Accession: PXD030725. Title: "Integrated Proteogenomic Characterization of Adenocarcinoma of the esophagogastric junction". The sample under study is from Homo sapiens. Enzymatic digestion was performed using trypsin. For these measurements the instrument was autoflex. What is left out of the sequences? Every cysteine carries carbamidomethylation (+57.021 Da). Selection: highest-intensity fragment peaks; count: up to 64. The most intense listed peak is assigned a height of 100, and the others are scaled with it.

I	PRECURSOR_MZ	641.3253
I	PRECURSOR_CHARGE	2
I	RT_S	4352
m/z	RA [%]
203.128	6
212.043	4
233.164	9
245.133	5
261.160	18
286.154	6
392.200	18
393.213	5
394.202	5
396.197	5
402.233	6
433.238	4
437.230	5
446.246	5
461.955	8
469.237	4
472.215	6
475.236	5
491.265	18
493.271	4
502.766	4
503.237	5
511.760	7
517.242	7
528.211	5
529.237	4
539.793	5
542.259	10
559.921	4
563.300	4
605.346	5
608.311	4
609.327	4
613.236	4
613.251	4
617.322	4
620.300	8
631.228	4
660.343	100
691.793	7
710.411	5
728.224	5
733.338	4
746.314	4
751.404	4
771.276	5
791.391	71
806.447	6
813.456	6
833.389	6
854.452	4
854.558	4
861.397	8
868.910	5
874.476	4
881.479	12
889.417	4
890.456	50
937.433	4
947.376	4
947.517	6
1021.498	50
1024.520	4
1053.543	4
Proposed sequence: FIMVMPGMISR (highly likely, 95%); else FLMVMPGMISR (less likely, 5%)
Mods: none; Chemical formula: C57H96N14O13S3; Explained intensity: 57%; Bond coverage: 5 of 10
Marked peaks for the first candidate:
a_2	233.164
int IM	245.133
b_2	261.160
b_3	392.200
y_7^2	396.197
int IMVM	475.236
b_4	491.265
y_5	563.300
y_6	660.343
y_7	791.391
b_8-18	889.417
y_8	890.456
y_9	1021.498